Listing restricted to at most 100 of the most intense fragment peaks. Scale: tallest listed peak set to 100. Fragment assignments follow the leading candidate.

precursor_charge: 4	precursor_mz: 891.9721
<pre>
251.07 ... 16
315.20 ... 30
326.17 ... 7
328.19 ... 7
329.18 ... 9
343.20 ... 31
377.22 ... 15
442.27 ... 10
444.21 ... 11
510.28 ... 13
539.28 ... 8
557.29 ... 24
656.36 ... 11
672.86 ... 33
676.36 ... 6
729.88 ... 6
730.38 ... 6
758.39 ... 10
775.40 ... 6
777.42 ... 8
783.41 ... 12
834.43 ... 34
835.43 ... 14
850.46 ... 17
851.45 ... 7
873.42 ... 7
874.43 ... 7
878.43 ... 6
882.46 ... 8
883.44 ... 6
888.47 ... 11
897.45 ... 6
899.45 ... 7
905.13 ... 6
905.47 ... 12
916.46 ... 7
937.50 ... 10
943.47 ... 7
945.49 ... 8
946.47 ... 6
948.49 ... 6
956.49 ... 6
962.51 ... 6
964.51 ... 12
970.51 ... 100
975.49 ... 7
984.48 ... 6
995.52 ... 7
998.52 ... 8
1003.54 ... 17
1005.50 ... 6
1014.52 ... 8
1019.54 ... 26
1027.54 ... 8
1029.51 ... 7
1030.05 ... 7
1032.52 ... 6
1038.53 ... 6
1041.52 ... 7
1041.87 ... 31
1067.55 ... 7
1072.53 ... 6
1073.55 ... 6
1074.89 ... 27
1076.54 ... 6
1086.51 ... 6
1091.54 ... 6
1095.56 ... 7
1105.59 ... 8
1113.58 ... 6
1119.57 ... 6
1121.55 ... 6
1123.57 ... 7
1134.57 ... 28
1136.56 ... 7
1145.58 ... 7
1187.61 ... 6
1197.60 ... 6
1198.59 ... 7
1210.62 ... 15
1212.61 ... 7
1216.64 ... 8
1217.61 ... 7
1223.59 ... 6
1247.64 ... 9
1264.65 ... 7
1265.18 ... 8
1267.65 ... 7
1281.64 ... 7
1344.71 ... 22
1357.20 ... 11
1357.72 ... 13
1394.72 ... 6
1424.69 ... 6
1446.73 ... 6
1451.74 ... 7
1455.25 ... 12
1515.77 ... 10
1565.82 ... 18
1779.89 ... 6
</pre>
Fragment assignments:
y29^3: 970.51
y8: 834.43
y13^2: 672.86
b4: 343.20
y31^3: 1041.87
a4: 315.20
y11: 1134.57
y32^3: 1074.89
y10: 1019.54
b6: 557.29
y13: 1344.71
y17^2: 850.46
y30^3: 1003.54
y3: 377.22
y10^2: 510.28
b28-NH3^2: 1357.72
y27^3 isotope: 905.47
y29^2: 1455.25
y27^2: 1357.20
b7: 656.36
b5: 442.27
y15: 1515.77
y15^2: 758.39
y12: 1247.64
y9-NH3: 945.49
y7: 777.42
b6-H2O: 539.28
y20-NH3^2: 998.52
b12: 1095.56
b26-H2O^2: 1264.65
internal IVD: 328.19
internal PID: 326.17
y18-NH3^2: 899.45
b29^2: 1394.72
y22^2: 1113.58
y27^3: 905.13
y6: 676.36
y29-NH3^2: 1446.73
b11: 1038.53
y9: 962.51
y14^2 isotope: 730.38
y14^2: 729.88
y19-H2O^2: 948.49
Plausible peptides:
- TGAIVDVPVGEGMLGRVVDALGNPIDGKGTLADTTR - 99%
Modifications: none | Formula: C152H258N44O52S | Cleavages seen: 20 of 35 | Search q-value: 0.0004

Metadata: The sample under study is from Pocillopora acuta. Sample conditions: material: whole larvae (pool of 10); time: planula larva. Proteins were proteolysed with trypsin. The measurements used Q Exactive HF as the mass spectrometer and HCD for fragmentation.